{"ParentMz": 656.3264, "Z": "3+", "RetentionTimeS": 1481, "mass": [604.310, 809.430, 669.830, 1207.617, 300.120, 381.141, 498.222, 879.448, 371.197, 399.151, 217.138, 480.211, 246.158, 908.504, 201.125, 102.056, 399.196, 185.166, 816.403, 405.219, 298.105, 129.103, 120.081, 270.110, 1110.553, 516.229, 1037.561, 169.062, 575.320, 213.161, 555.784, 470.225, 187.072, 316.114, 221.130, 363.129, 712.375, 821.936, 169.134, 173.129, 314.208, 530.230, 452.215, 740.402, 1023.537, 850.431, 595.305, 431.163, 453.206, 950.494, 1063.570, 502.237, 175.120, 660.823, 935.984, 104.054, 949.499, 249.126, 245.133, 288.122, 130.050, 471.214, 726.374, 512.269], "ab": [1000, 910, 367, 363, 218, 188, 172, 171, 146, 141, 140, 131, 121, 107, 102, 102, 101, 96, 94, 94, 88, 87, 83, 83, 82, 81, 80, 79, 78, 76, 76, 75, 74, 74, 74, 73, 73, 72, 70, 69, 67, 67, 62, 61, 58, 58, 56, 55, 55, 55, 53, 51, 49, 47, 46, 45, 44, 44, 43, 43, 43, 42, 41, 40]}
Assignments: a(1)+ (102.056), imm M (104.054), b(2)-H2O+ (169.062), int. TV-CO (173.129), y(1)+ (175.120), int. VI-CO (185.166), b(2)+ (187.072), int. TV (201.125), int. VI (213.161), int. IM-CO (217.138), int. IM (245.133), y(2)+ (246.158), a(3)+ (288.122), b(3)-H2O+ (298.105), int. PSD (300.120), int. TVI (314.208), b(3)+ (316.114), b(4)-H2O+ (399.151), y(7)++ (405.219), int. MPSD (431.163), b(5)-H2O+ (498.222), y(9)++ (512.269), b(5)+ (516.229), y(10)++ (555.784), y(5)+ (575.320), y(11)-H2O++ (595.305), y(11)++ (604.310), y(12)-H2O++ (660.823), y(12)++ (669.830), y(6)+ (712.375), y(13)++ (726.374), y(7)+ (809.430), y(8)+ (908.504), y(9)+ (1023.537), y(10)+ (1110.553), y(11)+ (1207.617)
Proposed sequence: EGETVIMPSDVPHSLEAR, 99%
Cleavages seen: 13 of 17; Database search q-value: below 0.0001; Protein match: Cupin domain protein (DEACI_0772, A0A8S0W3G4); Residues: 82-99; Species: Acididesulfobacillus acetoxydans; Residues whose order the peaks leave open: E1-G2, T4-V5, S14-E16

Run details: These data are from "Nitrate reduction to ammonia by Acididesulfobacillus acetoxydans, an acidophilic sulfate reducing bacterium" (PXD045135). Derived from Acididesulfobacillus acetoxydans. Experimental condition: strain: DSM 29876; material: cells; medium: anoxic basal medium with glycerol and yeast extract; time: mid-exponential phase; treatment: nitrate as electron acceptor (20 mM nitrate). Cleaved with trypsin. Setup: Orbitrap Exploris 480, HCD.